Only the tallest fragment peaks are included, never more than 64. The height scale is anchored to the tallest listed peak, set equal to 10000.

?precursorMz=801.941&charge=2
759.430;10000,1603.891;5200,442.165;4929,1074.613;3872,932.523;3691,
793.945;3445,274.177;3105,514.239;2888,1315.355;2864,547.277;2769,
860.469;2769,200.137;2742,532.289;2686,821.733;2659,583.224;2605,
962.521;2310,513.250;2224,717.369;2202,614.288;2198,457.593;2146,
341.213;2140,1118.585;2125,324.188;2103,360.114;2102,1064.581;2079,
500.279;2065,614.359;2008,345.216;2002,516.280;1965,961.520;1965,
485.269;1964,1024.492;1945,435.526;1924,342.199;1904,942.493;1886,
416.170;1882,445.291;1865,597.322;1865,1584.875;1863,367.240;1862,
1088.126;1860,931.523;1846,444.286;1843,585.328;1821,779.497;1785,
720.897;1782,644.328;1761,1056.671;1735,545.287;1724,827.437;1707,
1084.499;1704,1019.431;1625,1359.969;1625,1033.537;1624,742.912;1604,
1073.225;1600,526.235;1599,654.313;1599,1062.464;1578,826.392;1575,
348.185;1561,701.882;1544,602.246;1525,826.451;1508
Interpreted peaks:
ion	m/z
y5	547.277
y7	759.430
y8	860.469
y9	961.520
y10	1074.613
b3	341.213
b3-NH3	324.188
b8-H2O	826.451
b8-NH3	827.437
a2	200.137
y9 13C	962.521
Peptide: QVIGMLTTLVEAAEK
Match confidence: 0.90
Other candidates: none
Mods: none
Molecular formula: C70H123N17O23S
Monoisotopic mass: 1601.8698 Da
Explained intensity: 23%
Backbone bonds with an ion: 6 of 14
Protein's organism: Mus musculus
Precursor neutral mass: 1601.867 Da

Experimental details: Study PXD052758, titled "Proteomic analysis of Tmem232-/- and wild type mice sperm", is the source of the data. The specimen is from Mus musculus. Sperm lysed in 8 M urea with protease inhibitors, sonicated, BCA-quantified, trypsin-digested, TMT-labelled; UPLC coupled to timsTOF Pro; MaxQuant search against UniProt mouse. Sample conditions: material: sperm from caudal epididymis; time: 8 weeks old; multiplexed genotypes: Tmem232 knockout and wild type. The digesting enzyme was trypsin. For these measurements the instrument was timsTOF Pro. Peaks come from MaxQuant's processed lists, in which most multiply charged fragments are given as 1+.